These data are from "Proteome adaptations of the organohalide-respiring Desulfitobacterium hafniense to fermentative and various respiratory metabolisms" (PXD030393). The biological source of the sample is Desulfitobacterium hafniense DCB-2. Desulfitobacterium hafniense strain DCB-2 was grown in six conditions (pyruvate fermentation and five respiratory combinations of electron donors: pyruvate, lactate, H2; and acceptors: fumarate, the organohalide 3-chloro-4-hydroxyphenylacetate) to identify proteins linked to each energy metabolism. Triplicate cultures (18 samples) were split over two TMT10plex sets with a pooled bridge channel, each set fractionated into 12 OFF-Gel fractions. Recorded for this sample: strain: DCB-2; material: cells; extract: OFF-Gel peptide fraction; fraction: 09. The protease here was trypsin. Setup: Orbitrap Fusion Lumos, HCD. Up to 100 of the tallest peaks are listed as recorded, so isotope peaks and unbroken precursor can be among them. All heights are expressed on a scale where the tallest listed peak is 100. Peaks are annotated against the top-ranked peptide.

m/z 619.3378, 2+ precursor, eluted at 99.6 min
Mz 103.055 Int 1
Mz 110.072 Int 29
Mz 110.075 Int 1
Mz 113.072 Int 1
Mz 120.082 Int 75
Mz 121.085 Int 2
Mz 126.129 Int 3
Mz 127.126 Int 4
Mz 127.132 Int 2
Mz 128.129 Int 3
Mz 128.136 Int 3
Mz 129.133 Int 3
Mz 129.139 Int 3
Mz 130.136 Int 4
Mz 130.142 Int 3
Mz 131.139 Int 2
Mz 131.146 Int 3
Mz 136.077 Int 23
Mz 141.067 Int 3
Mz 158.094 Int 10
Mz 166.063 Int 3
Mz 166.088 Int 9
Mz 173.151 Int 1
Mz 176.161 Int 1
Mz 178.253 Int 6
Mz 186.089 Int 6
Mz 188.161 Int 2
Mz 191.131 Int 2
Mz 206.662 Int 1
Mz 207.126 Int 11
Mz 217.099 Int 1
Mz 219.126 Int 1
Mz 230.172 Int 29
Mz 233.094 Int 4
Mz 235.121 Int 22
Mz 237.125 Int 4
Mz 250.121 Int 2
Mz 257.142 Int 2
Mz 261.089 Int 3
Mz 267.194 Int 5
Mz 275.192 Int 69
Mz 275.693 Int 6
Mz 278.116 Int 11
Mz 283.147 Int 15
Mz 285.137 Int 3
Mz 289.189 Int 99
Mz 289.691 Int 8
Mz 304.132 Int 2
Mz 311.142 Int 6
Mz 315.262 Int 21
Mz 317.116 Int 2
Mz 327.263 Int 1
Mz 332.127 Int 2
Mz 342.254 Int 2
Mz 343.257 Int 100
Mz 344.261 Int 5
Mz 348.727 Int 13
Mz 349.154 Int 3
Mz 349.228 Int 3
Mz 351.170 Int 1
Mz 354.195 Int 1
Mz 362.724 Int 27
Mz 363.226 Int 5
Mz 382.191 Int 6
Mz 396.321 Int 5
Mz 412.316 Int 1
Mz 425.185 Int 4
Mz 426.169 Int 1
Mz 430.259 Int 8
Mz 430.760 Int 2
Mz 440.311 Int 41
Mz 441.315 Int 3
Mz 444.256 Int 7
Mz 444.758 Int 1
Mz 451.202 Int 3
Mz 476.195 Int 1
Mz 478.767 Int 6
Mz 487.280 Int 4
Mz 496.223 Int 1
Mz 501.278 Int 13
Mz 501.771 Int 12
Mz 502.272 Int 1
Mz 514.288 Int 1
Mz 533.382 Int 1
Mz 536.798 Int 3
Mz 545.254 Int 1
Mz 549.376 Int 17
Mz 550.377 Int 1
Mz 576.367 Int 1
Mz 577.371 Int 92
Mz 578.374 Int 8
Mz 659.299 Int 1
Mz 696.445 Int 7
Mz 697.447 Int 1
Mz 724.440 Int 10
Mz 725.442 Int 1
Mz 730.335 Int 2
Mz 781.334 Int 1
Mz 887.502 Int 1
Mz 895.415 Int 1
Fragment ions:
- y1 +F, 166.09
- y2 +A, 237.13
- y3 +N, 351.17
- y7, 895.42
- b1 +[+229.1629]-I, 343.26
- b2 +P, 440.31
- b3 +H, 577.37
- b4 +F, 724.44
- b4++, 362.72
- b5 +Y, 887.50
- b5++, 444.26
- b6++ +N, 501.28
- b7++ +A, 536.80
- y4-H2O, 496.22
- y6-NH3, 781.33
- a1, 315.26
- a2, 412.32
- a3, 549.38
- a4, 696.45
- NA-CO internal, 158.09
- NA internal, 186.09
- PH-CO internal, 207.13
- PH internal, 235.12
- YN-CO internal, 250.12
- HF-CO internal, 257.14
- YN internal, 278.12
- FY-CO internal, 283.15
- HF internal, 285.14
- FY internal, 311.14
- YNA internal, 349.15
- PHF internal, 382.19
- FYN internal, 425.19
- PHFY internal, 545.25
- PHFYN internal, 659.30
- PHFYNA internal, 730.34
- Imm-H, 110.07
- Imm-F, 120.08
- Imm-Y, 136.08
- whole tag, 230.17
- reporter ion, 126.13
- reporter ion, 127.13
- reporter ion, 127.13
- reporter ion, 128.13
- reporter ion, 128.14
- reporter ion, 129.13
- reporter ion, 129.14
- reporter ion, 130.14
- reporter ion, 130.14
- reporter ion, 131.14
- reporter ion, 131.15
- Imm-F M+1, 121.09
- b1 M+1, 344.26
- b4++ M+1, 363.23
- b2 M+1, 441.32
- b5++ M+1, 444.76
- a3 M+1, 550.38
- b3 M+1, 578.37
- a4 M+1, 697.45
- b4 M+1, 725.44
Best hit: [+229.1629]-IPHFYNAF (confidence 99%)
PTMs: a TMT 6/10/11-plex tag on the N-terminus
Molecular formula: C59[13C]4H85N12[15N]O13
Theoretical neutral mass: 1236.6494 Da
Precursor error: +9.4 ppm
Backbone bonds with an ion: 7 of 7
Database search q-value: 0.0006
Protein match: Oligopeptidase F (Dhaf_3050, B8G012)
Organism: Desulfitobacterium hafniense
Neutral mass: 1236.661 Da